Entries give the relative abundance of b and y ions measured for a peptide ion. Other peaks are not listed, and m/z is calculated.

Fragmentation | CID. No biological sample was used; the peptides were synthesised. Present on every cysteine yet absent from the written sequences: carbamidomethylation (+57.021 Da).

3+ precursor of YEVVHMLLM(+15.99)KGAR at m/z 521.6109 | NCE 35
[175.119, 20] y1
[246.156, 20] y2
[289.658, 20] y5++
[293.113, 270] b2
[303.178, 80] y3
[314.658, 10] b5++
[346.200, 30] y6++
[392.182, 90] b3
[402.742, 60] y7++
[431.272, 50] y4
[436.720, 30] b7++
[468.262, 110] y8++
[491.250, 40] b4
[493.262, 40] b8++
[536.791, 280] y9++
[566.780, 10] b9++
[578.308, 50] y5
[586.326, 370] y10++
[628.309, 40] b5
[630.828, 20] b10++
[635.860, 999] y11++
[659.338, 10] b11++
[691.392, 50] y6
[694.857, 10] b12++
[700.381, 180] y12++
[759.349, 10] b6
[804.476, 20] y7
[872.433, 30] b7
[935.516, 20] y8
[985.518, 10] b8

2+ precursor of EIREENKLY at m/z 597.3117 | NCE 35
[182.081, 10] y1
[243.134, 10] b2
[295.165, 81] y2
[399.235, 50] b3
[423.260, 40] y3
[450.233, 40] b7++
[506.775, 999] b8++
[528.278, 101] b4
[537.303, 50] y4
[657.320, 151] b5
[666.346, 20] y5
[771.363, 141] b6
[899.458, 464] b7

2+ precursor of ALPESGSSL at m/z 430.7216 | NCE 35
[132.102, 593] y1
[185.128, 468] b2
[219.134, 812] y2
[282.181, 437] b3
[306.166, 156] y3
[363.187, 312] y4
[411.224, 562] b4
[450.219, 812] y5
[498.256, 312] b5
[555.277, 187] b6
[579.262, 125] y6
[642.309, 999] b7
[676.315, 812] y7
[729.341, 812] b8

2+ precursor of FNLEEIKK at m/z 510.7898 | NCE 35
[147.113, 30] y1
[259.171, 10] y4++
[262.119, 709] b2
[275.208, 100] y2
[375.203, 160] b3
[380.234, 80] y6++
[388.292, 150] y3
[437.256, 340] y7++
[504.245, 40] b4
[517.334, 80] y4
[633.288, 90] b5
[646.377, 539] y5
[746.372, 120] b6
[759.461, 999] y6
[873.504, 120] y7
[874.467, 120] b7

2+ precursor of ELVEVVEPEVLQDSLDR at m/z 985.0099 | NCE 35
[342.202, 20] b3
[471.245, 50] b4
[490.262, 30] y4
[570.313, 150] b5
[586.301, 20] y10++
[605.289, 40] y5
[669.382, 150] b6
[700.357, 40] y12++
[733.348, 60] y6
[798.424, 360] b7
[814.412, 40] y14++
[846.432, 110] y7
[863.947, 20] y15++
[895.477, 10] b8
[945.500, 40] y8
[1024.520, 20] b9
[1074.543, 20] y9
[1123.588, 50] b10
[1171.595, 999] y10
[1236.672, 40] b11
[1300.638, 410] y11
[1364.731, 20] b12
[1399.706, 240] y12
[1479.758, 10] b13
[1498.775, 60] y13
[1627.817, 30] y14
[1794.901, 10] b16

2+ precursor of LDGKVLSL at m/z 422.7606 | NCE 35
[132.102, 80] y1
[219.134, 250] y2
[229.118, 430] b2
[280.194, 20] y5++
[286.140, 20] b3
[313.697, 10] b6++
[332.218, 40] y3
[357.213, 60] b7++
[366.219, 10] y7++
[414.235, 320] b4
[431.286, 20] y4
[513.303, 40] b5
[559.381, 20] y5
[616.403, 999] y6
[626.387, 240] b6
[713.419, 230] b7
[731.430, 340] y7

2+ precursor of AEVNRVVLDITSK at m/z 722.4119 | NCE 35
[234.145, 60] y2
[335.193, 110] y3
[448.277, 440] y4
[498.777, 70] b9++
[515.816, 10] y9++
[555.319, 20] b10++
[563.304, 130] y5
[570.299, 60] b5
[605.843, 60] b11++
[622.372, 300] y11++
[649.359, 130] b12++
[669.368, 120] b6
[676.388, 140] y6
[686.893, 40] y12++
[768.436, 130] b7
[775.456, 50] y7
[874.524, 40] y8
[881.520, 190] b8
[996.547, 999] b9
[1109.631, 260] b10
[1210.679, 180] b11
[1297.711, 100] b12

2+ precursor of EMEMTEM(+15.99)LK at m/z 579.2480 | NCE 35
[260.197, 80] y2
[261.090, 80] b2
[319.165, 10] y5++
[384.685, 30] y6++
[390.133, 50] b3
[407.232, 190] y3
[449.206, 160] y7++
[514.727, 20] y8++
[521.173, 40] b4
[536.275, 549] y4
[622.221, 20] b5
[637.323, 999] y5
[751.264, 20] b6
[768.363, 360] y6
[897.406, 240] y7
[898.299, 70] b7
[1011.383, 70] b8